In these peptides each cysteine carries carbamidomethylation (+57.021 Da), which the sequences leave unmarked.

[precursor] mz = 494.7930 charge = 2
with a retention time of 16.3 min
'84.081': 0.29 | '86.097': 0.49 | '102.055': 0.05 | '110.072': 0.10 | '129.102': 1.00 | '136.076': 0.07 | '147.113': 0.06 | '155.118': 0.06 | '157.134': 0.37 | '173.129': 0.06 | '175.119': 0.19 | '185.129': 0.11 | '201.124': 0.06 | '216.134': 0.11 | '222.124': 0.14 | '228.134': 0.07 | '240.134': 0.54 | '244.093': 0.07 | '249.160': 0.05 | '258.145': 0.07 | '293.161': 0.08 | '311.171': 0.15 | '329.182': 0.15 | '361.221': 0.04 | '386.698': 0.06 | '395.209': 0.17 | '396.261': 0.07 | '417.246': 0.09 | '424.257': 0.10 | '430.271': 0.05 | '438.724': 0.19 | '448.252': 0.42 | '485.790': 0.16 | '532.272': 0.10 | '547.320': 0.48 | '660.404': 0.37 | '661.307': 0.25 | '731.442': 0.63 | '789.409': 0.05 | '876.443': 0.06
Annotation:
84.08	immonium K-NH3
86.10	immonium L/I
102.06	a1
157.13	AL-CO internal
175.12	y1
185.13	AL internal
240.13	b2-H2O
258.15	b2
311.17	b3-H2O
329.18	b3
361.22	y3
424.26	b4-H2O
430.27	y8++
448.25	y4
485.79	parent-H2O++
547.32	y5
660.40	y6
731.44	y7
Candidates, best first: {"EKALVSSVR": "99%"}
Mods: none
Calculated monoisotopic mass: 987.5713 Da
Precursor error: +0.2 ppm
Backbone bonds with an ion: 7 of 8
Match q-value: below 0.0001
From protein: Albumin (Alb, P07724)
Species: Mus musculus

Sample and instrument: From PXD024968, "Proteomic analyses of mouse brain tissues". Species of origin: Mus musculus. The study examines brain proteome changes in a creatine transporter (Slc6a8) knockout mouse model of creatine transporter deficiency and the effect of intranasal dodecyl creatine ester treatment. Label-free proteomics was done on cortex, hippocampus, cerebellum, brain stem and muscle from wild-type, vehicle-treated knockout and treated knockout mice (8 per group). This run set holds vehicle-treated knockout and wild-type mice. The protein sample was treated with trypsin for digestion. Spectra were recorded on Q Exactive HF using HCD fragmentation.